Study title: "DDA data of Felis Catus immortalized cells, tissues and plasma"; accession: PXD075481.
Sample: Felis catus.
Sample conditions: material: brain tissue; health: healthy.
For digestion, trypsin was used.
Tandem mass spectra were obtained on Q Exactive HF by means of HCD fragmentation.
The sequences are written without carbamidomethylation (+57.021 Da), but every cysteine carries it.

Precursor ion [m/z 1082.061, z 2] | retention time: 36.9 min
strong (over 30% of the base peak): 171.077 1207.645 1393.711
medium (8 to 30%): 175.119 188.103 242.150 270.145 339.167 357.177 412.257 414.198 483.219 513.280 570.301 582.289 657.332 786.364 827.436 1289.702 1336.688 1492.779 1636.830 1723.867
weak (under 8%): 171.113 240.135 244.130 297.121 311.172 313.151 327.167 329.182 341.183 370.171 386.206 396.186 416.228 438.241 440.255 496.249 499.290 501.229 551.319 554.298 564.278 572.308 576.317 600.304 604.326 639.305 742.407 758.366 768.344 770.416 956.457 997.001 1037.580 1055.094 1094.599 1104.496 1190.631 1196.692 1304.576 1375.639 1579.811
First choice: GLP(+15.99)GVSGSVGEP(+15.99)GPLGISGPP(+15.99)GAR, 0.70 or something else, 0.30
Precursor neutral mass: 2162.107 Da
Matched peaks: [(171.08, "internal-P(+15.99)G"), (171.11, "b2"), (175.12, "y1"), (244.13, "internal-GVS"), (270.15, "internal-P(+15.99)GV"), (339.17, "internal-PP(+15.99)GA"), (341.18, "b4"), (357.18, "internal-P(+15.99)GVS"), (412.26, "a5"), (414.20, "internal-P(+15.99)GVSG"), (416.23, "y4"), (440.26, "b5"), (496.25, "y5-NH3"), (501.23, "internal-P(+15.99)GVSGS"), (513.28, "y5"), (551.32, "internal-P(+15.99)GPLGI"), (570.30, "y6"), (604.33, "y13++"), (657.33, "y7"), (742.41, "a9"), (770.42, "b9"), (827.44, "b10"), (997.00, "y22++"), (1037.58, "y11"), (1094.60, "y12"), (1190.63, "y13-NH3"), (1207.65, "y13"), (1336.69, "b15"), (1393.71, "b16"), (1492.78, "y16"), (1579.81, "y17"), (1636.83, "y18"), (1723.87, "y19")]